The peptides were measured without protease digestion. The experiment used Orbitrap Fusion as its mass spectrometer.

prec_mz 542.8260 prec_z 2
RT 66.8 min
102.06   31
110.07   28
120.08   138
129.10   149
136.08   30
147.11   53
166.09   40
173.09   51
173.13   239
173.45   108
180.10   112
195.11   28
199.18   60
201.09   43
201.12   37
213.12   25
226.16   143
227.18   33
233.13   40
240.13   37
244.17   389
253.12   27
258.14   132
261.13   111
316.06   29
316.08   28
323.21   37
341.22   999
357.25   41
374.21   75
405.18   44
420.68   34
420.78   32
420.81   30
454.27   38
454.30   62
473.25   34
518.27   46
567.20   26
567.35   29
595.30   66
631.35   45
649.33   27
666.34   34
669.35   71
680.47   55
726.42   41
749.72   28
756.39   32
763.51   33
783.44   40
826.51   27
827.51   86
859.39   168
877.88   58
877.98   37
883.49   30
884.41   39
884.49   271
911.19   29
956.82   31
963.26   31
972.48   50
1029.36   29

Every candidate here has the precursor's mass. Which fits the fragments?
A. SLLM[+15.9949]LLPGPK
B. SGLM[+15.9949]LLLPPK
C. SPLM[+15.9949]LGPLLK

Answer: B (SGLM[+15.9949]LLLPPK). The counts of b and y ions that match are 3 for A, 10 for B and 1 for C.

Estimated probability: 99%
Ion assignments: 341.22 = y3, 244.17 = y2, 129.10 = y1-H2O, 226.16 = y2-H2O, 258.14 = b3, 827.51 = y7, 374.21 = int. LM[+15.9949]L, 454.30 = y4, 680.47 = y6, 147.11 = y1, 518.27 = b5, 631.35 = b6, 405.18 = b4, 726.42 = b7-H2O, 454.27 = b5-CH4SO, 323.21 = y3-H2O, 240.13 = b3-H2O, 763.51 = y7-CH4SO, 567.35 = b6-CH4SO